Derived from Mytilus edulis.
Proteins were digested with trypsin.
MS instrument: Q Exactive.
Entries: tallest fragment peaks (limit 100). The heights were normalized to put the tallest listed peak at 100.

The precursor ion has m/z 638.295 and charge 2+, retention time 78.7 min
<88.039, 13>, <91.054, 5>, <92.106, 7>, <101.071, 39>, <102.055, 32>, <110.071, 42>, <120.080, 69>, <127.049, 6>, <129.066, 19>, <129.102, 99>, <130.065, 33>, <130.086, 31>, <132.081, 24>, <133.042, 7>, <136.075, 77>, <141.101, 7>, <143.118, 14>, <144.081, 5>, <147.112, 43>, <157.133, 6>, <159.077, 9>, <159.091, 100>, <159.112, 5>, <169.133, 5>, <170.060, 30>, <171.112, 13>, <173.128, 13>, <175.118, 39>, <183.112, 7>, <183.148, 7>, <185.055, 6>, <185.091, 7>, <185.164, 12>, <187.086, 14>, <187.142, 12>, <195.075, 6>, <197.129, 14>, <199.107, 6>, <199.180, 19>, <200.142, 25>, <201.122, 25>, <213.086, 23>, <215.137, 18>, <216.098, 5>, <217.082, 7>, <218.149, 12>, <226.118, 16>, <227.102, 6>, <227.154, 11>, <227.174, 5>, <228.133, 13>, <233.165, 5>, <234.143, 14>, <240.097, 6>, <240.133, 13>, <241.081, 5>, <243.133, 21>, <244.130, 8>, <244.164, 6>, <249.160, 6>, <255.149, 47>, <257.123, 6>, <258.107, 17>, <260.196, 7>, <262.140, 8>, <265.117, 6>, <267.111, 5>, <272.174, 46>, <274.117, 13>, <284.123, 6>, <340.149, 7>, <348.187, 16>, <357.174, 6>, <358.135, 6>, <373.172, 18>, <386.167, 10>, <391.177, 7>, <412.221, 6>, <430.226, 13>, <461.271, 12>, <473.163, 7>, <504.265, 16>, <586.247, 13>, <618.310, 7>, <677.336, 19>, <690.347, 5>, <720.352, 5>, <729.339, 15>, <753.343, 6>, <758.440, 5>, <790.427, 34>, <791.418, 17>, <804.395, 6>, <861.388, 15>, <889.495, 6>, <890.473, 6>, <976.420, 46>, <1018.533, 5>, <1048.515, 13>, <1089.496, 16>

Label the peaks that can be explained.
147.11 is y1; 262.14 is y2; 391.18 is y3; 504.27 is y4; 618.31 is y5; 861.39 is y7; 976.42 is y8; 1089.50 is y9; 129.10 is y1-18; 130.09 is y1-17; 244.13 is y2-18; 373.17 is y3-18; 729.34 is y6-17; 272.17 is a2; 357.17 is NLE internal; 358.14 is DQN internal; 473.16 is DDQN internal; 88.04 is immonium D; 101.07 is immonium Q; 102.06 is immonium E; 159.09 is immonium W

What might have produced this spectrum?
WLDDQNLEDK
Assignment confidence: very high

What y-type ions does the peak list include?
y1, y2, y3, y4, y5, y7, y8 and y9.

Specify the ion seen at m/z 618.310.
The ion at m/z 618.310 is y5, corresponding to the last 5 residues (NLEDK), charge 1+.